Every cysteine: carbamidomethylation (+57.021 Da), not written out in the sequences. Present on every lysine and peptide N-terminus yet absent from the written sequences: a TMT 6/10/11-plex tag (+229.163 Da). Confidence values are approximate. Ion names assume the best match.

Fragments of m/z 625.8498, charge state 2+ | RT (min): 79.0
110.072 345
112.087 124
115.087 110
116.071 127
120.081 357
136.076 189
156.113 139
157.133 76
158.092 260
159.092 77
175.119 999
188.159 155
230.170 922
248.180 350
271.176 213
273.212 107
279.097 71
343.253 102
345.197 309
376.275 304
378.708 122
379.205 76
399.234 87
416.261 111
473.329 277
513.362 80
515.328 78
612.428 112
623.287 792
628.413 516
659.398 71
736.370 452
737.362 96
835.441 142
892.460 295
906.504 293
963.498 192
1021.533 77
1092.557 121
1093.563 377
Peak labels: y1+ +R at 175.12; y4+ +GAL at 416.26; y5+ +V at 515.33; y6+ +L at 628.41; y8+ +YD at 906.50; b1+ +D at 345.20; b3+ +YD at 623.29; b4+ +L at 736.37; b5+ +V at 835.44; b6+ +G at 892.46; b7+ +A at 963.50; y1-NH3+ at 158.09; y2-NH3+ at 271.18; y4-NH3+ at 399.23; int YD at 279.10; immonium R-NH3 at 112.09; immonium Y at 136.08; intact tag at 230.17
Top candidate: DYDLVGALR (confidence 0.99)
Modified residues: only the fixed ones | Theoretical neutral mass: 1249.6869 Da | Precursor error: -1.5 ppm | Intensity explained: 62% | Backbone bonds with an ion: 7 of 8 | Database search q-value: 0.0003 | Organism: Bos taurus | Order not fixed by the main ion series: Y2-D3

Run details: Source organism: Bos taurus. BCA protein assay; 35 µg protein reduced (DTT), alkylated (IAA), acetone-precipitated, trypsin-digested; TMT sixplex labelling with pooled internal standard; DDA LC-MS/MS on Q Exactive. The proteins had been digested by trypsin. The peptides were measured on Q Exactive.